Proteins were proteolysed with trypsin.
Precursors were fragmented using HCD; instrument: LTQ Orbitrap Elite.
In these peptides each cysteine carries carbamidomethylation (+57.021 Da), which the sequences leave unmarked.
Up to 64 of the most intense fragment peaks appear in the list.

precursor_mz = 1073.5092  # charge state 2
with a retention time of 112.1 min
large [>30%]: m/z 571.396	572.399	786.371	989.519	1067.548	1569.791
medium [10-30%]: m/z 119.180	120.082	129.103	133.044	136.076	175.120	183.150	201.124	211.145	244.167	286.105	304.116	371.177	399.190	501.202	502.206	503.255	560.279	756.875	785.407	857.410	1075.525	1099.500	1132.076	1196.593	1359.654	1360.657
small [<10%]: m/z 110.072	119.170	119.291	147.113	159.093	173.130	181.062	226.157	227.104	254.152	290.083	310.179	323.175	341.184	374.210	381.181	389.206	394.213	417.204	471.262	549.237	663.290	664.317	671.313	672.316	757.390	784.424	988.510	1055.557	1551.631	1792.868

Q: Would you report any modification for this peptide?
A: No modifications to list.

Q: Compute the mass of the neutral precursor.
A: 2145.004 Da, the result of (m/z minus 1.00728) times 2.

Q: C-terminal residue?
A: Lysine (K)

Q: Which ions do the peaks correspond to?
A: 147.113 -> y(1), 310.179 -> y(2), 560.279 -> y(4), 786.371 -> y(6), 857.410 -> y(7), 1067.548 -> y(9), 1196.593 -> y(10), 1359.654 -> y(11), 1569.791 -> y(13), 785.407 -> y(13)++, 304.116 -> b(3), 417.204 -> b(4), 1360.657 -> b(12), 129.103 -> y(1)-H2O, 671.313 -> y(5)-H2O, 286.105 -> b(3)-H2O, 399.190 -> b(4)-H2O, 389.206 -> a(4), 371.177 -> internal-LCP, 374.210 -> internal-PLY, 503.255 -> internal-PLYE, 133.044 -> imm(C(cam)), 136.076 -> imm(Y)

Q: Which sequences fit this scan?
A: ESSLCPLYEPIAPESYYK - very strong

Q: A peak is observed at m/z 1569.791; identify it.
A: m/z 1569.791 is y(13): the last 13 residues (PLYEPIAPESYYK), charge 1+.

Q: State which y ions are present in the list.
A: y1, y2, y4, y6, y7, y9, y10, y11 and y13.